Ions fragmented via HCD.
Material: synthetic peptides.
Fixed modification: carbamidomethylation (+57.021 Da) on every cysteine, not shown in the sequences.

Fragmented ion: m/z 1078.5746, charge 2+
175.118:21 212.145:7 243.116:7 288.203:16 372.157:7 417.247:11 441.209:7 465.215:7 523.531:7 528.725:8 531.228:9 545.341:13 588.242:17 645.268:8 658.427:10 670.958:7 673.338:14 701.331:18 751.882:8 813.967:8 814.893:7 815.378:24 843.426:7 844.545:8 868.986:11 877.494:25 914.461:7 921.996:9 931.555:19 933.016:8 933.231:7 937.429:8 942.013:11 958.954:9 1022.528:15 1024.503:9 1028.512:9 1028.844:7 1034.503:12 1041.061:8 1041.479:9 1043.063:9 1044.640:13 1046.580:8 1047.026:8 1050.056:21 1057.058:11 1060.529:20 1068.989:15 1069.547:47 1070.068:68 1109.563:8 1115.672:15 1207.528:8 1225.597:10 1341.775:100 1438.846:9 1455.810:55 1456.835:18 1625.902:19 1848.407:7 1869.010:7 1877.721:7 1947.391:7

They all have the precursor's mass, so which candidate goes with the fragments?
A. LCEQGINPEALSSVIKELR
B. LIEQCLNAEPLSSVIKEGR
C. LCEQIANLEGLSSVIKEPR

A
Matched b and y fragment ions: 19 for A, 1 for B and 5 for C.

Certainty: very strong
What each peak is: 175.118 = y1, 288.203 = y2, 417.247 = y3, 531.228 = b4, 545.341 = y4, 588.242 = b5, 658.427 = y5, 673.338 = a6, 701.331 = b6, 815.378 = b7, 868.986 = y16-NH3^2, 877.494 = y16^2, 931.555 = y8, 933.016 = y17-H2O^2, 942.013 = y17^2, 1041.479 = b9, 1044.640 = y9, 1069.547 = prec-H2O^2, 1070.068 = prec-NH3^2, 1115.672 = y10, 1225.597 = b11, 1341.775 = y12, 1455.810 = y13, 1625.902 = y15